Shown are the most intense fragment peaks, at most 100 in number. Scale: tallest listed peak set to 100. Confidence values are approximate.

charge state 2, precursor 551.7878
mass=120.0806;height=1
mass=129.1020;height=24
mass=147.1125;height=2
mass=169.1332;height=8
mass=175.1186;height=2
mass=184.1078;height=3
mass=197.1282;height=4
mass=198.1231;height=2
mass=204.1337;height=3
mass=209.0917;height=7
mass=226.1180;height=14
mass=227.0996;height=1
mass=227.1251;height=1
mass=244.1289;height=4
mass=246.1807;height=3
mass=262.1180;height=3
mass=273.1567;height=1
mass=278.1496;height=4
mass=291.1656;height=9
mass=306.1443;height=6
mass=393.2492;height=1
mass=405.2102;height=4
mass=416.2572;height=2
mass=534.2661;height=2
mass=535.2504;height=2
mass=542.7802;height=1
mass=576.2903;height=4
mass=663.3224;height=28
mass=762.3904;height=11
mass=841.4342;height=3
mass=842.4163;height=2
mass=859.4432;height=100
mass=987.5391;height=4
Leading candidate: DKPVSC(cam)GLAR - near certain
PTMs: carbamidomethylation on C6
Elemental formula: C45H79N15O15S
Mass error: +0.9 ppm
Share of listed intensity explained: 71%
Cleavages seen: 7 of 9
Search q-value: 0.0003
Precursor neutral mass: 1101.561 Da
Interpreted peaks: {"y1 +R": 175.1186, "y4 +GLA": 416.2572, "y5 +C(cam)": 576.2903, "y6 +S": 663.3224, "y7 +V": 762.3904, "y8 +P": 859.4432, "y9 +K": 987.5391, "b2 +DK": 244.1289, "y8-H2O": 841.4342, "y8-NH3": 842.4163, "b2-H2O": 226.1180, "b2-NH3": 227.0996, "precursor-H2O++": 542.7802, "internal-PV-CO": 169.1332, "internal-PV": 197.1282}

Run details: Protease used: trypsin. The mass spectrometer was Orbitrap Fusion Lumos.